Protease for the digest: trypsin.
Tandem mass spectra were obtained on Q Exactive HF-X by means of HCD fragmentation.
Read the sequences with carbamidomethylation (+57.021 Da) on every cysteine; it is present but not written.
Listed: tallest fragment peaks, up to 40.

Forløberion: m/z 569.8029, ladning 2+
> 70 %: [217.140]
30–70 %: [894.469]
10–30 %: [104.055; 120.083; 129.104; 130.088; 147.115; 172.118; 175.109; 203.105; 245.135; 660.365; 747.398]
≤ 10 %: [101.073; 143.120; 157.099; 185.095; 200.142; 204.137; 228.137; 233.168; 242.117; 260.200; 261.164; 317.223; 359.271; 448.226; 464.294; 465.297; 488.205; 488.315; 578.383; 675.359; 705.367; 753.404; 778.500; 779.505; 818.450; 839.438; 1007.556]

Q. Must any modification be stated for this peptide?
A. Nope.

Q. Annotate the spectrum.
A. y1 +K = 147.115; y2 +L = 260.200; y3 +V = 359.271; y4 +E = 488.315; y6 +GD = 660.365; y7 +S = 747.398; y8 +F = 894.469; y9 +L = 1007.556; b2 +ML = 245.135; y1-H2O = 129.104; y1-NH3 = 130.088; a2 = 217.140; int. LF-CO = 233.168; int. LF = 261.164; imm M = 104.055; imm F = 120.083

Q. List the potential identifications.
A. MLFSGDEVLK - very high, 99%

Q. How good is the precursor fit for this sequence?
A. Compared with the calculated m/z (569.7943), the error amounts to +15.1 ppm.